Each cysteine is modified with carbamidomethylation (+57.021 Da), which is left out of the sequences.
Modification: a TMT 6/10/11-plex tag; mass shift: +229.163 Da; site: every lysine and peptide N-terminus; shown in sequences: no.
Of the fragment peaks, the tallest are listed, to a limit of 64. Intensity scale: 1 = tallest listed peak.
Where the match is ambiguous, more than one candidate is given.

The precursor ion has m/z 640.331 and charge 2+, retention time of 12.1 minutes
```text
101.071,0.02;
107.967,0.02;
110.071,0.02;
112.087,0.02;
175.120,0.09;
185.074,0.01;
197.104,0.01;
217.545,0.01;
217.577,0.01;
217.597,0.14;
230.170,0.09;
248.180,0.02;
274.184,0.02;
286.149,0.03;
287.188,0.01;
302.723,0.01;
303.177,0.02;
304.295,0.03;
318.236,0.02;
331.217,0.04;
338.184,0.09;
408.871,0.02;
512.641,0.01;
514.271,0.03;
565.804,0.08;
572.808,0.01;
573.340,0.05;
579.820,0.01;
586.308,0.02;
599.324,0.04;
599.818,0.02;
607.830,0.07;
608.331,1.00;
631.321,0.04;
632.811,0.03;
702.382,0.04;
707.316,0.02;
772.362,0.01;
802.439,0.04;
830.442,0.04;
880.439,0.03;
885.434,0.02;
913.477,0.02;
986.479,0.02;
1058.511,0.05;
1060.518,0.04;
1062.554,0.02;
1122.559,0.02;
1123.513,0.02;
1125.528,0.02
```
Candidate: TIEEQM(+15.99)QR
Match probability: 0.90
Calculated monoisotopic mass: 1278.6441 Da; Matched intensity: 61%; Protein: Receptor-type tyrosine-protein phosphatase-like N (Ptprn, Q63259); Position in protein: 391-398; Neutral mass: 1278.647 Da
Ions assigned: 608.331: parent-CH4SO++ | 230.170: tag ion | 175.120: y1 | 573.340: b3 | 830.442: b5 | 331.217: b1 | 702.382: b4 | 631.321: parent-H2O++ | 286.149: y2-NH3 | 514.271: y4-CH4SO | 112.087: imm R-NH3 | 913.477: b6-CH4SO | 707.316: y5 | 303.177: y2 | 885.434: y7-CH4SO | 101.071: imm Q

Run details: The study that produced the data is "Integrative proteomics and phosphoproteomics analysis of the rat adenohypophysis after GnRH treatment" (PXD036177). The sample was sourced from Rattus norvegicus. Sample details: material: adenohypophysis; multiplexed conditions: negative control and GnRH (gonadorelin) treated. Proteolytic enzyme: trypsin. Mass spectrometer: Q Exactive HF. Fragmentation method: HCD.